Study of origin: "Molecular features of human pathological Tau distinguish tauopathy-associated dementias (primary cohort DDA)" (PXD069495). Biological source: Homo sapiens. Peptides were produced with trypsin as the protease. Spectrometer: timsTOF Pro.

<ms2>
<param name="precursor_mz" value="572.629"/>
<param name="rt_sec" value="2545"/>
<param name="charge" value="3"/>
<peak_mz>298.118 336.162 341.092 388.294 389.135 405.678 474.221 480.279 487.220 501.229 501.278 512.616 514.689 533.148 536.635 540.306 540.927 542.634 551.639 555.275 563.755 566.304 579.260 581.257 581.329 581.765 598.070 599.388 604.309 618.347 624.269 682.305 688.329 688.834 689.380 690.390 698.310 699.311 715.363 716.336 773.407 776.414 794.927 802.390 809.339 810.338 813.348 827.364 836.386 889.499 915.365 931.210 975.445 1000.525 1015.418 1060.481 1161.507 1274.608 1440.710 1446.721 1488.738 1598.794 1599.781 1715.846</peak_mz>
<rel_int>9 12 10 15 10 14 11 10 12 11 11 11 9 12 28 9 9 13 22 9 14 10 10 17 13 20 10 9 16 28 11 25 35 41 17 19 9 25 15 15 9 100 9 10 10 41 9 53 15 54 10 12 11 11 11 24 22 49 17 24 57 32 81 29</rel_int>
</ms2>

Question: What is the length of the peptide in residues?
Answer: 15 residues.

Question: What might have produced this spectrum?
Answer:
  VQITLTSHDC[Propionamide]GELTK, probability 99%

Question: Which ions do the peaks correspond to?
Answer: 487.22 = y8^2+, 581.26 = y10^2+, 688.33 = y12^2+, 688.83 = y12^2+ isotope, 836.39 = y7, 1060.48 = y9, 1161.51 = y10, 1274.61 = y11, 1488.74 = y13, 1598.79 = y14-H2O, 1599.78 = y14-NH3

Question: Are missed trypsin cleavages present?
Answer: Count: 0.

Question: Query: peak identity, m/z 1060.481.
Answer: The peak at m/z 1060.481 comes from y9, that is, the last 9 residues (SHDCGELTK), charge 1+.